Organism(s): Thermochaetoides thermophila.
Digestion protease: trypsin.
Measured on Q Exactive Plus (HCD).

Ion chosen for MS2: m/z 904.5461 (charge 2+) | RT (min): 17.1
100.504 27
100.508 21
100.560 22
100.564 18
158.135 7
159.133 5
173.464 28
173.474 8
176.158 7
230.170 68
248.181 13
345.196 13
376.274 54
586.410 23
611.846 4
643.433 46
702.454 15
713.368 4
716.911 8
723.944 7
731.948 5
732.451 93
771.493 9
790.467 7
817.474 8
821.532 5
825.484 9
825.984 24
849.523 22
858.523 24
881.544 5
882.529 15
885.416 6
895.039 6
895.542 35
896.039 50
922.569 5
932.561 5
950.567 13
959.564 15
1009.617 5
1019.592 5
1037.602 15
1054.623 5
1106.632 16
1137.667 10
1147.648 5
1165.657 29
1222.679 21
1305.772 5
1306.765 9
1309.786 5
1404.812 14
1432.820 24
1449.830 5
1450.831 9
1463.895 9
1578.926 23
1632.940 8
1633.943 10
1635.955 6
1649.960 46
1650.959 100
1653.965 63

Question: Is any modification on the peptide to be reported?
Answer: Yes, list a TMT 6/10/11-plex tag on the N-terminus, a TMT 6/10/11-plex tag on K2 and a TMT 6/10/11-plex tag on K10.

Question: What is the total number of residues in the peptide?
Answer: The peptide is 10 residues long.

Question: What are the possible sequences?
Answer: (tmt)-DK(tmt)FTSQGPLK(tmt)
Est. probability: 99%

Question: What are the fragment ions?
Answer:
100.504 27 n/a
100.508 21 n/a
100.560 22 n/a
100.564 18 n/a
158.135 7 n/a
159.133 5 n/a
173.464 28 n/a
173.474 8 n/a
176.158 7 n/a
230.170 68 cleaved tag
248.181 13 n/a
345.196 13 b1
376.274 54 y1
586.410 23 y3
611.846 4 b7++
643.433 46 y4
702.454 15 b2
713.368 4 n/a
716.911 8 b9++
723.944 7 y9-NH3++
731.948 5 n/a
732.451 93 y9++
771.493 9 y5
790.467 7 n/a
817.474 8 n/a
821.532 5 a3
825.484 9 n/a
825.984 24 n/a
849.523 22 b3
858.523 24 y6
881.544 5 n/a
882.529 15 n/a
885.416 6 n/a
895.039 6 n/a
895.542 35 p-H2O++
896.039 50 p-NH3++
922.569 5 a4
932.561 5 b4-H2O
950.567 13 b4
959.564 15 y7
1009.617 5 n/a
1019.592 5 b5-H2O
1037.602 15 b5
1054.623 5 n/a
1106.632 16 y8
1137.667 10 a6
1147.648 5 b6-H2O
1165.657 29 b6
1222.679 21 b7
1305.772 5 n/a
1306.765 9 n/a
1309.786 5 n/a
1404.812 14 a9
1432.820 24 b9
1449.830 5 n/a
1450.831 9 n/a
1463.895 9 y9
1578.926 23 n/a
1632.940 8 n/a
1633.943 10 n/a
1635.955 6 n/a
1649.960 46 n/a
1650.959 100 n/a
1653.965 63 n/a

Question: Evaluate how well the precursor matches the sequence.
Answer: The calculated m/z comes out at 904.5479, for an error of -2.0 ppm.